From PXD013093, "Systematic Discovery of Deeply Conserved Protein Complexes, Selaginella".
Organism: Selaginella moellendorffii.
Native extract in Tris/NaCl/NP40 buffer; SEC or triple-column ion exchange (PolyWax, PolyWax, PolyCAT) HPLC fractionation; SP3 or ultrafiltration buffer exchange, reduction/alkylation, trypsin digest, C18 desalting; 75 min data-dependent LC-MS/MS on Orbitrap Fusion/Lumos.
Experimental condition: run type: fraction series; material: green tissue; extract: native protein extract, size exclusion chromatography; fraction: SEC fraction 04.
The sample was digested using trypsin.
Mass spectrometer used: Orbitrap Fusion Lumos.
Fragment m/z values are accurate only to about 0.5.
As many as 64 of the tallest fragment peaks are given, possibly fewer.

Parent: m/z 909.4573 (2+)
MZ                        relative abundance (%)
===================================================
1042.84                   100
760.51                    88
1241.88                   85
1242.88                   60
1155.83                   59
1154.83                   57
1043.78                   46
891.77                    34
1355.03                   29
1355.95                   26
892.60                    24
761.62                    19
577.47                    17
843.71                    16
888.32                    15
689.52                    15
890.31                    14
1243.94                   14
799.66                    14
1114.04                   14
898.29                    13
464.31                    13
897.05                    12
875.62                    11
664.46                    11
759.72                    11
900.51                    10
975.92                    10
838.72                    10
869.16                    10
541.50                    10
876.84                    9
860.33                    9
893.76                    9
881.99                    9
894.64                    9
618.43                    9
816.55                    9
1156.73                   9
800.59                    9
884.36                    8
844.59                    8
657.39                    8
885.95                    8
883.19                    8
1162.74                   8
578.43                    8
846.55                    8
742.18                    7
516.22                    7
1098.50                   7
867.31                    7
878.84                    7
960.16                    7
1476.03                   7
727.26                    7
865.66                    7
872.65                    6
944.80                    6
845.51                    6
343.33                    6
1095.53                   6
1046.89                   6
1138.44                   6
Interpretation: SGGYVISPLTGEGEQPAR
Match confidence: 99%
PTMs: none; Elemental formula: C78H124N22O28; Error: +2.5 ppm; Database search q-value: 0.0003; Neutral mass: 1816.900 Da; Order not shown by the fragments: S1-V5, P8-L9, G11-E12, G13-Q15, P16-R18
Fragment annotation: [(343.33, "y3+"), (464.31, "b5+"), (577.47, "b6+"), (578.43, "b6+ isotope"), (657.39, "y6+"), (664.46, "b7+"), (843.71, "y8+"), (844.59, "y8+ isotope"), (846.55, "a9+"), (900.51, "p-H2O++"), (944.80, "y9+"), (975.92, "b10+"), (1154.83, "y11+"), (1241.88, "y12+"), (1242.88, "y12+ isotope"), (1355.03, "y13+"), (1355.95, "y13+ isotope"), (1476.03, "b15+")]